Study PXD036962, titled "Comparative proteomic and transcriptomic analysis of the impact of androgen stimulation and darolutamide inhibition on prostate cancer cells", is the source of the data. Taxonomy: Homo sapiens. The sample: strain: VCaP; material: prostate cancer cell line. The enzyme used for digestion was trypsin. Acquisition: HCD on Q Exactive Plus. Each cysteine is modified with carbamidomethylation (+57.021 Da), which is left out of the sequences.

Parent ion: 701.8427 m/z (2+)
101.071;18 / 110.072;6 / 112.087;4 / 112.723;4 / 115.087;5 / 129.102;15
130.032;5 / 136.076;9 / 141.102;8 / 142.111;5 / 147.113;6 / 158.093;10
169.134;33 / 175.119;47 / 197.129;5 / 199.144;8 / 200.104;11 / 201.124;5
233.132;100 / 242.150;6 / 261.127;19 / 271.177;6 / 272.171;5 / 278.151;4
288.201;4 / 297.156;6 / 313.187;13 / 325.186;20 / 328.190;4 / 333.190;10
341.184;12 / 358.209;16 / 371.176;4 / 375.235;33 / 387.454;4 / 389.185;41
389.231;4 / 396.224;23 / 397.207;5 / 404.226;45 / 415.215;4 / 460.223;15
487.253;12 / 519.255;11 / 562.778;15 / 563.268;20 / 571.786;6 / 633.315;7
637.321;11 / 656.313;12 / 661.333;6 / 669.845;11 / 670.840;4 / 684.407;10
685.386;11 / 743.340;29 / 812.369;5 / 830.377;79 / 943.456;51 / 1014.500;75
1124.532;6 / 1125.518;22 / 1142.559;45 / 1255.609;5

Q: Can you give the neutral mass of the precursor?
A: Result 1401.671 Da; calc: (m/z − 1.00728) × 2.

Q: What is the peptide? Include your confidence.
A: M(+15.99)IQALSSHDAGTR (99%)

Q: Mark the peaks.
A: 175.12 y_1, 333.19 y_3, 404.23 y_4, 519.26 y_5, 656.31 y_6, 743.34 y_7, 830.38 y_8, 943.46 y_9, 1014.50 y_10, 1142.56 y_11, 571.79 y_11²⁺, 261.13 b_2, 389.19 b_3, 460.22 b_4, 158.09 y_1-NH3, 812.37 y_8-H2O, 562.78 y_11-H2O²⁺, 563.27 y_11-NH3²⁺, 197.13 b_2-CH4SO, 325.19 b_3-CH4SO, 371.18 b_3-H2O, 396.22 b_4-CH4SO, 233.13 a_2, 669.85 precursor-CH4SO²⁺, 200.10 int(QA), 201.12 int(LS), 242.15 int(IQ), 313.19 int(IQA), 101.07 Imm-Q, 110.07 Imm-H, 112.09 Imm-R-NH3